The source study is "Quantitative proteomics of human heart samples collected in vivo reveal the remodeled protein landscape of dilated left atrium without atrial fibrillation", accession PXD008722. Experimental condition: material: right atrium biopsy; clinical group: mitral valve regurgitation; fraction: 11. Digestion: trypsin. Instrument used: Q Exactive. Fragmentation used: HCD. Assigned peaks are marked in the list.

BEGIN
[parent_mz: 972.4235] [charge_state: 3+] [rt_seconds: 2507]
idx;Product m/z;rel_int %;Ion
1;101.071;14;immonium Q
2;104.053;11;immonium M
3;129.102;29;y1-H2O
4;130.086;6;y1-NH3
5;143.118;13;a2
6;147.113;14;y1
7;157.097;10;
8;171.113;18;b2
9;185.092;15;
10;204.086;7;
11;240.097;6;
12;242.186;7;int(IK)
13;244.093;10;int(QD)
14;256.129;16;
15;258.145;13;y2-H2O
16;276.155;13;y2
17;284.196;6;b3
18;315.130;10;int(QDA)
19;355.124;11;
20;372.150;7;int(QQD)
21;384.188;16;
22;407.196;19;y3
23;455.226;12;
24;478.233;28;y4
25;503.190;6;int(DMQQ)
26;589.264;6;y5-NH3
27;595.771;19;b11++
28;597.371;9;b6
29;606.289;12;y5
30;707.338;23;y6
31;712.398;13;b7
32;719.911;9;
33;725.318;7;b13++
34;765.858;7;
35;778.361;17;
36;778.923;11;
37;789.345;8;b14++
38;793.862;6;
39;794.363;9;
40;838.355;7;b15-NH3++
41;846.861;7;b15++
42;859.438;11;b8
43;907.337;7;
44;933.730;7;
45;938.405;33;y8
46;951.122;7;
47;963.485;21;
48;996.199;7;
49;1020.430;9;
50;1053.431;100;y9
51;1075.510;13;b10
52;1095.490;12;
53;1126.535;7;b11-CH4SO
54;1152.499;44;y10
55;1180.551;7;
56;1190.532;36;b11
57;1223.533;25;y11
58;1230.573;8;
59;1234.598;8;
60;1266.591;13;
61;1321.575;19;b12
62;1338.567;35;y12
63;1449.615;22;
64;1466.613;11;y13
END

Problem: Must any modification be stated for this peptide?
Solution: Modified: yes (oxidation on M8 and carbamidomethylation on C19).

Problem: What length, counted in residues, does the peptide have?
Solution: It has 26 residues.

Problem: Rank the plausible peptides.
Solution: AVIKNADM[Oxidation]SEDMQQDAVDC[Carbamidomethyl]ATQAMEK
Assignment confidence: 99%
Other possibilities: none in contention

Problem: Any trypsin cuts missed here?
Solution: 1, on the C-terminal side of K4.

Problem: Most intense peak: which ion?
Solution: Identity of m/z 1053.431: y9 - the last 9 residues (DCATQAMEK), charge 1+.